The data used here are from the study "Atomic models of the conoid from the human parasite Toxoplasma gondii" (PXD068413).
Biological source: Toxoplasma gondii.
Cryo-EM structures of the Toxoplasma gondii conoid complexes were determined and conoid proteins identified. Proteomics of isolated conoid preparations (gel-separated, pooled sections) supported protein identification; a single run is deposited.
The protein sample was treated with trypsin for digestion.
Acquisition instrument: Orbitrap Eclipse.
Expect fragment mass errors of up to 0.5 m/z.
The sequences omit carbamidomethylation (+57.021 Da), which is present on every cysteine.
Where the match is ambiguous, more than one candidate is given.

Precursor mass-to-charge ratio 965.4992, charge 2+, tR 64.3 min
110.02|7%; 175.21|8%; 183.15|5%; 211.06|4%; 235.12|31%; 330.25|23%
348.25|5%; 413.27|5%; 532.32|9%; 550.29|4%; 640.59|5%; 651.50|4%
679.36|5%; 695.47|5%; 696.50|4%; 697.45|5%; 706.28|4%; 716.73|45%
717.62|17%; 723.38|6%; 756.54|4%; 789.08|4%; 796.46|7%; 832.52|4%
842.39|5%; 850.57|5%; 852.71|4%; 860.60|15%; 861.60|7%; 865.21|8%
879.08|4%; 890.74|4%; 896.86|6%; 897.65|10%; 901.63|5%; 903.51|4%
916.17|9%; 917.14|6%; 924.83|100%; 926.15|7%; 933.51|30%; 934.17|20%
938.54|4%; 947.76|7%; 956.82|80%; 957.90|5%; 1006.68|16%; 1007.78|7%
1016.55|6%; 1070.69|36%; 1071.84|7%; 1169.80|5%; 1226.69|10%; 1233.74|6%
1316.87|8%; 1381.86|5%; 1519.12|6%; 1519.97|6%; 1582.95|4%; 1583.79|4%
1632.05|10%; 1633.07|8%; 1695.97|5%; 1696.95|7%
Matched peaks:
- y1 +R, 175.21
- y9, 1070.69
- y10 +Y, 1233.74
- y13 +SDF, 1582.95
- y14 +L, 1695.97
- b2 +HP, 235.12
- b3 +L, 348.25
- b5 +SD, 550.29
- b6 +F, 697.45
- b3-H2O, 330.25
- b5-H2O, 532.32
- b6-H2O, 679.36
- b7-H2O, 842.39
- a7, 832.52
- a12, 1381.86
- y7 or b7, 860.60
- p-H2O++, 956.82
- y9 iso1, 1071.84
- y13 iso1, 1583.79
Interpretation: HPLSDFYPLPLEAM[+15.9949]KR [firm]
Mods: oxidation on M14
Calculated mass: 1928.9819 Da
Intensity explained: 36%
Cleavages seen: 6 of 15
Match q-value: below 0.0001
Source protein: Uncharacterized protein (TGME49_274120, S8GJQ7)
Location: 117-132
Order taken from the database: H1-P2, S4-D5, P8-K15